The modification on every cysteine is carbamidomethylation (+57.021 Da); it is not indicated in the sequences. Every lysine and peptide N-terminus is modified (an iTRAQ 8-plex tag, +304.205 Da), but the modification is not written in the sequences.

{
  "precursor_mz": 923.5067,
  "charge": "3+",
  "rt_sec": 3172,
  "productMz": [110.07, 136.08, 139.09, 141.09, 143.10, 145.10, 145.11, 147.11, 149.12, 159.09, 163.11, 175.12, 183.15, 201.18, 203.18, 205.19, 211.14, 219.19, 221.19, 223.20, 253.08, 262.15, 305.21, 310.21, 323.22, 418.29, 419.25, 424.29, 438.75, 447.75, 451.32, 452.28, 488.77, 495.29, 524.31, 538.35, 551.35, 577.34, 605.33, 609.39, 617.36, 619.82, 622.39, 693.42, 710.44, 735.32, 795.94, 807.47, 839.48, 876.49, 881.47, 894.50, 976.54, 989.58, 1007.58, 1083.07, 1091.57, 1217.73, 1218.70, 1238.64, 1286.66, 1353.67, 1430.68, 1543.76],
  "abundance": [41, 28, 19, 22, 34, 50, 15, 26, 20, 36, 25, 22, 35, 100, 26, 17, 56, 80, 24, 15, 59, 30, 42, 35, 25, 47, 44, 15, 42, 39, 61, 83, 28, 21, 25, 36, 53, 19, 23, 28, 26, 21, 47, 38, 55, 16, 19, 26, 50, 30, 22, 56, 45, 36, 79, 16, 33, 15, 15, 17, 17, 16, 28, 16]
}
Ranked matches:
1. FVAANSLPLVVDFN[Deamidated]HETASK, probability 99%
PTMs: deamidation on N14; Formula: C112[13C]14H198N30[15N]2O37; Calculated mass: 2767.5006 Da; Intensity explained: 50%; Backbone bonds with an ion: 17 of 19; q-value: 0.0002
Explained peaks:
mz,ion
110.07,immonium H
183.15,int(LP-CO)
211.14,int(LP)
310.21,int(PLV)
424.29,a1
451.32,y1
452.28,b1
488.77,y6++
524.31,int(PLVVD)
538.35,y2
551.35,b2
609.39,y3
619.82,y8++
622.39,b3
693.42,b4
710.44,y4
807.47,b5
839.48,y5
876.49,b6-H2O
881.47,y13++
894.50,b6
976.54,y6
989.58,b7-H2O
1007.58,b7
1091.57,y7
1217.73,b9
1238.64,y8
1353.67,y9

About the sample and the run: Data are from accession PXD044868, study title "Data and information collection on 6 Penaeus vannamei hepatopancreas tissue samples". Derived from Penaeus vannamei. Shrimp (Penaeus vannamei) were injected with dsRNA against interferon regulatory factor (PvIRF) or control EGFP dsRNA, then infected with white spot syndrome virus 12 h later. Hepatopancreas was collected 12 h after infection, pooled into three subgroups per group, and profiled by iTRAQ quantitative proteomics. Conditions of this sample: material: hepatopancreas; treatment: white spot syndrome virus infection; time: 12 h post infection. Proteolysis: trypsin. Run on Q Exactive HF.